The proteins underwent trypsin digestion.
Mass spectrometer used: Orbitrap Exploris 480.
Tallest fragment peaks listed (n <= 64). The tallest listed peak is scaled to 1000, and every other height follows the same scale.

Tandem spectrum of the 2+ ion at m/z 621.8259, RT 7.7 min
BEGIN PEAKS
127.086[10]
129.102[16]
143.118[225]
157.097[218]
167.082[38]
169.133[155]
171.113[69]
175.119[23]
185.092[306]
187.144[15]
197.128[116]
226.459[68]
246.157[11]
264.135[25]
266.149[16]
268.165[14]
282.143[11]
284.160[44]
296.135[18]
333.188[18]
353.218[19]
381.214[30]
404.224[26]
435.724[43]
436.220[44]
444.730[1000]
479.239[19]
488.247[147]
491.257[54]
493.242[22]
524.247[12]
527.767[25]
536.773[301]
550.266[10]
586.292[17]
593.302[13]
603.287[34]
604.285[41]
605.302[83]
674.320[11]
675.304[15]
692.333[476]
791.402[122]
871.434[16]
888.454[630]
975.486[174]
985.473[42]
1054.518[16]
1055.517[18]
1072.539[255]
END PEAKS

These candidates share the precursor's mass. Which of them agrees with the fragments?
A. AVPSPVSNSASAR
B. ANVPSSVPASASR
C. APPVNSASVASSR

Answer: A (AVPSPVSNSASAR).

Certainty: confident, 99%
Peak labels: {"143.12": "a2", "157.10": "internal-PS-CO", "167.08": "internal-PS-H2O", "169.13": "internal-VP-CO", "171.11": "b2", "175.12": "y1", "185.09": "internal-PS", "197.13": "internal-VP", "246.16": "y2", "264.14": "internal-PSP-H2O", "266.15": "internal-VPS-H2O", "268.17": "b3", "282.14": "internal-PSP", "284.16": "internal-VPS", "333.19": "y3", "381.21": "internal-VPSP", "404.22": "y4", "435.72": "y9-H2O 2+", "436.22": "y9-NH3 2+", "444.73": "y9 2+", "479.24": "y10-H2O 2+", "488.25": "y10 2+", "491.26": "y5", "527.77": "y11-H2O 2+", "536.77": "y11 2+", "605.30": "y6", "674.32": "y7-H2O", "675.30": "y7-NH3", "692.33": "y7", "791.40": "y8", "871.43": "y9-NH3", "888.45": "y9", "975.49": "y10", "1055.52": "y11-NH3", "1072.54": "y11"}